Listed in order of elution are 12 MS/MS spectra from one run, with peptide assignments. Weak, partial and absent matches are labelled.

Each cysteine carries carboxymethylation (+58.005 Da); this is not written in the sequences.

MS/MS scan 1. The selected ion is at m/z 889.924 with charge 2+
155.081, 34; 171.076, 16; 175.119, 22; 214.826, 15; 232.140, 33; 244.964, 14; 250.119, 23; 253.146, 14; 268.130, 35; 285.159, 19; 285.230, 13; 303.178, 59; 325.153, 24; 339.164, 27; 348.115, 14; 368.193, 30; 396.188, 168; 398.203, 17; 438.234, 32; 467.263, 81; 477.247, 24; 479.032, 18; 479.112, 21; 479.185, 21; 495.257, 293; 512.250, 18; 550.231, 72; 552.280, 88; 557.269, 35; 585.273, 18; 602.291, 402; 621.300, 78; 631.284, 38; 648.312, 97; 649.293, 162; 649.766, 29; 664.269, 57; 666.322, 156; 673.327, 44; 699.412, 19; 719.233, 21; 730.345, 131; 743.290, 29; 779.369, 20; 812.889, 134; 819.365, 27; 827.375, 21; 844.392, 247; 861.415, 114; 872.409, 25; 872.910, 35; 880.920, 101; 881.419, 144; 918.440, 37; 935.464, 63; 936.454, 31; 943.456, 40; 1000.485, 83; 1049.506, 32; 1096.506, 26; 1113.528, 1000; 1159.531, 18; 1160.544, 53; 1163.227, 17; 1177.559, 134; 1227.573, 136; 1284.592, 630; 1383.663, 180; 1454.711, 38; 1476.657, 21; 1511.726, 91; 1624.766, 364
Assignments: -
Likeliest peptide: not identified

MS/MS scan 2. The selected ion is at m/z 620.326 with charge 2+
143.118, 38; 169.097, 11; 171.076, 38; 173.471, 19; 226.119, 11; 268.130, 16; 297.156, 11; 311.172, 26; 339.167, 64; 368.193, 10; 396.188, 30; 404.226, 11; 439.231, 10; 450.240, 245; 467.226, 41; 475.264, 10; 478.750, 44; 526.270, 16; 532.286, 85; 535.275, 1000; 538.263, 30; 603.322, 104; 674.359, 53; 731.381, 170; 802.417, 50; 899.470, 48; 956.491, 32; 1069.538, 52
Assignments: -
Likeliest peptide: no reliable match

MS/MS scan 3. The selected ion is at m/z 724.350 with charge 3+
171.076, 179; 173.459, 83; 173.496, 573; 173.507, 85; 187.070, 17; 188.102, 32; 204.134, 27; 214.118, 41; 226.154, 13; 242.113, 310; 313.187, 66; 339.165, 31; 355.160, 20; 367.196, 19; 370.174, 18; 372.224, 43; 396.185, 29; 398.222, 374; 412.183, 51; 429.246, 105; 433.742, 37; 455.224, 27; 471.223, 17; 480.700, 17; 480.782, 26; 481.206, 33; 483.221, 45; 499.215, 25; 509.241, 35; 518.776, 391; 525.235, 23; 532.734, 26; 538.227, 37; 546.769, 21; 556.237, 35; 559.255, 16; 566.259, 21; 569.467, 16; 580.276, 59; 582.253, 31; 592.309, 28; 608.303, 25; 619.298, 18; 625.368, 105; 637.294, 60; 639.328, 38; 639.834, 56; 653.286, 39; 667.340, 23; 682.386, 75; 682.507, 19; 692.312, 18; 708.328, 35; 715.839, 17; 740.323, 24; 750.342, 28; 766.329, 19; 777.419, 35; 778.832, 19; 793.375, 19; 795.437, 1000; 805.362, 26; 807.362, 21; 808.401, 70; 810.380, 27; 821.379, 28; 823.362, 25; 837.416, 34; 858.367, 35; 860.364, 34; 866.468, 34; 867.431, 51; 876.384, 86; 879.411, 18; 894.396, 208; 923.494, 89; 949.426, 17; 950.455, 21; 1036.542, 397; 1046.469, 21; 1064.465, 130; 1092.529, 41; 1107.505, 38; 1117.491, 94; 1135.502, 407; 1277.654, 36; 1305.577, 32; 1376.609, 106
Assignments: -
Likeliest peptide: no peptide assigned

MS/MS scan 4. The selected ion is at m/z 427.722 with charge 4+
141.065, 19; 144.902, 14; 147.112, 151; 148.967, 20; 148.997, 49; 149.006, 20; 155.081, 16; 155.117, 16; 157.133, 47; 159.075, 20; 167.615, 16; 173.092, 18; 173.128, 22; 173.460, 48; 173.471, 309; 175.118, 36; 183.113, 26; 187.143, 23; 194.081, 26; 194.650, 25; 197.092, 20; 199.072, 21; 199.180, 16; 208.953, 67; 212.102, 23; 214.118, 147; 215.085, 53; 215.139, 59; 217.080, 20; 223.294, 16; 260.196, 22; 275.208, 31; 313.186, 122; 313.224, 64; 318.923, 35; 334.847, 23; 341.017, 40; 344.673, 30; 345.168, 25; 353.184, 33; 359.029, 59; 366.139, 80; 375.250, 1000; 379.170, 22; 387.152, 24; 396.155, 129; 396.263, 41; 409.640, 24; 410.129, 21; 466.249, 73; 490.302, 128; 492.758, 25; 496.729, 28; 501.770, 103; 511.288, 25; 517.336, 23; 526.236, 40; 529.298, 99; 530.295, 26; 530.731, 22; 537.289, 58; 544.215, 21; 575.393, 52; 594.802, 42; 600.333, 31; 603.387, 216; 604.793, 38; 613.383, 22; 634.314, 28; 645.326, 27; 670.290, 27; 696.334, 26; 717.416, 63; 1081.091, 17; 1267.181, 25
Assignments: -
Likeliest peptide: no reliable match

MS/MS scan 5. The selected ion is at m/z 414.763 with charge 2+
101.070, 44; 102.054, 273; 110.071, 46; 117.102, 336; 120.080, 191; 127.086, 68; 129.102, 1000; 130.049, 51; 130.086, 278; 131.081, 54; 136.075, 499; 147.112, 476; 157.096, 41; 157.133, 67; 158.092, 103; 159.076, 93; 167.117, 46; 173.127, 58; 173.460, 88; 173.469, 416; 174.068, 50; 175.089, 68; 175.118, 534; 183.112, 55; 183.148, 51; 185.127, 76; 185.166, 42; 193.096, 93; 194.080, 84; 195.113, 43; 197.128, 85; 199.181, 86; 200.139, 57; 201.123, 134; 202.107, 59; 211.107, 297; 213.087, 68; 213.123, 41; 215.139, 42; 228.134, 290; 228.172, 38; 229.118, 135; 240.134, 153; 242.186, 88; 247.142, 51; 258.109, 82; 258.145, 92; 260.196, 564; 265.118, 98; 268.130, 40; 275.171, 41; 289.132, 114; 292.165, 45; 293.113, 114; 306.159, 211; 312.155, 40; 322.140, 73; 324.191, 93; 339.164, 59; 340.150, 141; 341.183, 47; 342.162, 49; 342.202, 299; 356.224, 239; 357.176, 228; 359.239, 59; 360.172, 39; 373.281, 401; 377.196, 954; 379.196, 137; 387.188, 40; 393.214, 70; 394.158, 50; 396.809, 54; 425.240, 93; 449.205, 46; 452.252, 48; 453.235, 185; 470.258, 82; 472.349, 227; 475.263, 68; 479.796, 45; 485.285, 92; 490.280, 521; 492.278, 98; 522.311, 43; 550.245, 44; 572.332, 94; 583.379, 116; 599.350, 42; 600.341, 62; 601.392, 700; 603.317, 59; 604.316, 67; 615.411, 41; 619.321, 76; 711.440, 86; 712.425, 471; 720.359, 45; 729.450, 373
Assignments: {"y1 +K": 147.112, "y2 +L": 260.196, "y3 +L": 373.281, "y4 +V": 472.349, "y5 +E": 601.392, "y6 +Q": 729.450, "b2 +VQ": 228.134, "b3 +E": 357.176, "y1-H2O": 129.102, "y1-NH3": 130.086, "y2-H2O": 242.186, "y5-H2O": 583.379, "y6-H2O": 711.440, "y6-NH3": 712.425, "y6-H2O 2+": 356.224, "b2-NH3": 211.107, "b3-H2O": 339.164, "b3-NH3": 340.150, "a2": 200.139, "EVL-H2O internal": 324.191, "EVL internal": 342.202, "QEVL internal": 470.258, "imm(Q)": 101.070, "imm(E)": 102.054}
Likeliest peptide: VQEVLLK
Conf.: 0.95
Modifications: none | Calculated mass: 827.5117 Da | Order not shown by the fragments: none

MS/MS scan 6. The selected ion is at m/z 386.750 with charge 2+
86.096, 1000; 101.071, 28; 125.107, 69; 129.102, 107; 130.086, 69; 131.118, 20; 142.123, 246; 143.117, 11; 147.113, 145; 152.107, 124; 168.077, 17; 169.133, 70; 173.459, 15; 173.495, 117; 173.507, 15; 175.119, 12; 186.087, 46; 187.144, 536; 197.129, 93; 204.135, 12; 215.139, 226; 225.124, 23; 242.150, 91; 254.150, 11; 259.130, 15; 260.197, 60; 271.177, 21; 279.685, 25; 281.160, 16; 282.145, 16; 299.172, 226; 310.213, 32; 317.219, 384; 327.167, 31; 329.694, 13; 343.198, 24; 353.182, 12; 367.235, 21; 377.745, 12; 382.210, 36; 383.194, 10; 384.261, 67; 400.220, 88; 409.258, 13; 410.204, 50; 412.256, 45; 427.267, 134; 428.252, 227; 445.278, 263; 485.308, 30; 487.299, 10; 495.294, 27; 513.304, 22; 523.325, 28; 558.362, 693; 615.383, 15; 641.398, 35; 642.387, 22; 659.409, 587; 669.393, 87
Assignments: {"y1 +K": 147.113, "y2 +L": 260.197, "y3 +G": 317.219, "y4 +Q": 445.278, "y5 +I": 558.362, "y5 2+": 279.685, "y6 +T": 659.409, "b2 +LT": 215.139, "b5 +IQG": 513.304, "y1-H2O": 129.102, "y1-NH3": 130.086, "y4-H2O": 427.267, "y4-NH3": 428.252, "y6-H2O": 641.398, "y6-NH3": 642.387, "b2-H2O": 197.129, "b3-H2O": 310.213, "b5-H2O": 495.294, "a2": 187.144, "a5": 485.308, "parent-H2O 2+": 377.745, "QG internal": 186.087, "IQ internal": 242.150, "IQG internal": 299.172, "TIQ internal": 343.198, "TIQG internal": 400.220, "IQGL internal": 412.256, "imm(L/I)": 86.096, "imm(Q)": 101.071}
Likeliest peptide: LTIQGLK
Conf.: 0.95
Modifications: none | Calculated mass: 771.4854 Da | Order not shown by the fragments: none

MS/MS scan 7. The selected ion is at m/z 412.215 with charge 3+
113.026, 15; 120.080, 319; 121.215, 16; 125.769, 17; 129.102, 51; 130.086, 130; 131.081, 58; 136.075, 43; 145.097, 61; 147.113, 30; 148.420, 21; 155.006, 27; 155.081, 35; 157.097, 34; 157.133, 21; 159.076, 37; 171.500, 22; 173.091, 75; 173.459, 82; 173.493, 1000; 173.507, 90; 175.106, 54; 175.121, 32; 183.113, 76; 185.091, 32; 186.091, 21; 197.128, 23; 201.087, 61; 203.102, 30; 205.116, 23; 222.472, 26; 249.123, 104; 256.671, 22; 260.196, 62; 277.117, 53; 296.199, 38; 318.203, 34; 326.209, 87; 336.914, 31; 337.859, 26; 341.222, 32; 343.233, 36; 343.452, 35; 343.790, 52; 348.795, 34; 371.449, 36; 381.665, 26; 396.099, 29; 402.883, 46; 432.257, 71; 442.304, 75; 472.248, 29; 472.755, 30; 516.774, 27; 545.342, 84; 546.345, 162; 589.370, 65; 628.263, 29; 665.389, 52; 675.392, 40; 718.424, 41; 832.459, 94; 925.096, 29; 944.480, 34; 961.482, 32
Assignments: -
Likeliest peptide: no confident match

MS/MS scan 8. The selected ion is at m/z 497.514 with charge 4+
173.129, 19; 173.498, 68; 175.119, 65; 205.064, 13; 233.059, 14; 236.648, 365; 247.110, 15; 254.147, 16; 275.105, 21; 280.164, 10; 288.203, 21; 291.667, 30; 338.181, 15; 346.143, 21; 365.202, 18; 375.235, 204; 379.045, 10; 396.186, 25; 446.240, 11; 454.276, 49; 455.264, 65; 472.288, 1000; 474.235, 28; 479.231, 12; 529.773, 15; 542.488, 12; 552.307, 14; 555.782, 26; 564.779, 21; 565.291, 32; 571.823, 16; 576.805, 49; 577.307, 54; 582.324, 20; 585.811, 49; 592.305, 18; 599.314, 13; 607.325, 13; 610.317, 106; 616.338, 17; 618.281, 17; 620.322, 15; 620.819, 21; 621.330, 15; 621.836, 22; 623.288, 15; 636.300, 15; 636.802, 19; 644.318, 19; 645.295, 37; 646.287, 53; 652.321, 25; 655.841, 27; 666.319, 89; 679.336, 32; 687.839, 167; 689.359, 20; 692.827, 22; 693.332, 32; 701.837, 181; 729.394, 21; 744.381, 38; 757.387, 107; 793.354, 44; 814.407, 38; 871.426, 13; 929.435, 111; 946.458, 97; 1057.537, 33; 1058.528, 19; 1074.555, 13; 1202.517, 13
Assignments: -
Likeliest peptide: no reliable match

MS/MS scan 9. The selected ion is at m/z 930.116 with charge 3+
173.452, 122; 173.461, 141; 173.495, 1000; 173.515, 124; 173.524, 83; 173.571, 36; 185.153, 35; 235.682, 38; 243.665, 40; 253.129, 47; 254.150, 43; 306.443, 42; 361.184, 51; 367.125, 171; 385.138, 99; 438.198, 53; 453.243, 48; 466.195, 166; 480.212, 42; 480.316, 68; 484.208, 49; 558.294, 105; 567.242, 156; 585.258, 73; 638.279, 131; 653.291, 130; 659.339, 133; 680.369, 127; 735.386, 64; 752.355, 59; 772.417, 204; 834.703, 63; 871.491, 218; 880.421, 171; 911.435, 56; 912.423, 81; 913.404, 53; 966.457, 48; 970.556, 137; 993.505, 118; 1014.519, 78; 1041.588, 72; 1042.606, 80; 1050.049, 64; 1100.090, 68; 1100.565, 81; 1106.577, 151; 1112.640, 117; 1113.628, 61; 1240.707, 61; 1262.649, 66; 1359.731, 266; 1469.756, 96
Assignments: -
Likeliest peptide: unidentified

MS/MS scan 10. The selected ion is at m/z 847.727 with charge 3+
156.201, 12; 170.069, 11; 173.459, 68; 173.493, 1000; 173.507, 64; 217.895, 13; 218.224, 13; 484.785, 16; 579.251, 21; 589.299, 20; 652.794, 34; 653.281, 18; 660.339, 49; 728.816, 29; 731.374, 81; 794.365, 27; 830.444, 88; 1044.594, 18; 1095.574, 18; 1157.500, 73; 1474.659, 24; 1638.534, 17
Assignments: -
Likeliest peptide: no reliable match

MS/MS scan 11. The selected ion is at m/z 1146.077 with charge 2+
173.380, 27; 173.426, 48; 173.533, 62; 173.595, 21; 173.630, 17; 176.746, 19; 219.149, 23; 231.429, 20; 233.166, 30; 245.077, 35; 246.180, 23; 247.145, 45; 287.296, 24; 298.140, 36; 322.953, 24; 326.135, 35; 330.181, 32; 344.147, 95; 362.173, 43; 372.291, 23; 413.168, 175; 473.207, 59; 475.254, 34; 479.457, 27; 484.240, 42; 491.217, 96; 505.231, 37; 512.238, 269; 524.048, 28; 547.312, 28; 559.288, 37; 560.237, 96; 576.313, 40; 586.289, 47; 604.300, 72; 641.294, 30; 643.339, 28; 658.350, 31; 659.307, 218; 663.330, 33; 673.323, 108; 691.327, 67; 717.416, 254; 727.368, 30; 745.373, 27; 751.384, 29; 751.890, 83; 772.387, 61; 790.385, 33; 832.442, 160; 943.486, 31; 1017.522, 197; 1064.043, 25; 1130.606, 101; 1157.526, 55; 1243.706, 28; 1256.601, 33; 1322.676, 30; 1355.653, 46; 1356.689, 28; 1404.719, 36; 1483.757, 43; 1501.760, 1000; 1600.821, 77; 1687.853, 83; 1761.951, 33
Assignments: -
Likeliest peptide: not identified

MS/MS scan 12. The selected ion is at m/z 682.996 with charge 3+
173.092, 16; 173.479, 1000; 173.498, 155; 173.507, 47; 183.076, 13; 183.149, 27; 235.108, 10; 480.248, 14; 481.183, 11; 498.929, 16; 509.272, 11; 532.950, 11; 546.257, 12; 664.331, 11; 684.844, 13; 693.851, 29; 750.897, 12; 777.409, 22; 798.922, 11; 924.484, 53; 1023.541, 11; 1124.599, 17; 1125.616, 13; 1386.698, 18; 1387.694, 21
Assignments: -
Likeliest peptide: none found

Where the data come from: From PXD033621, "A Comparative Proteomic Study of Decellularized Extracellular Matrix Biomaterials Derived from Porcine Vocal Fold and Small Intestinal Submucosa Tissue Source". Material from Sus scrofa was analysed. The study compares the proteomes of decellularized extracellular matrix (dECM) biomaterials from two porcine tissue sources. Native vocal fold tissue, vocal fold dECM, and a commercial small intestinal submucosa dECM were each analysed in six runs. The protein sample was treated with trypsin for digestion. Note that the instrument was Orbitrap Fusion.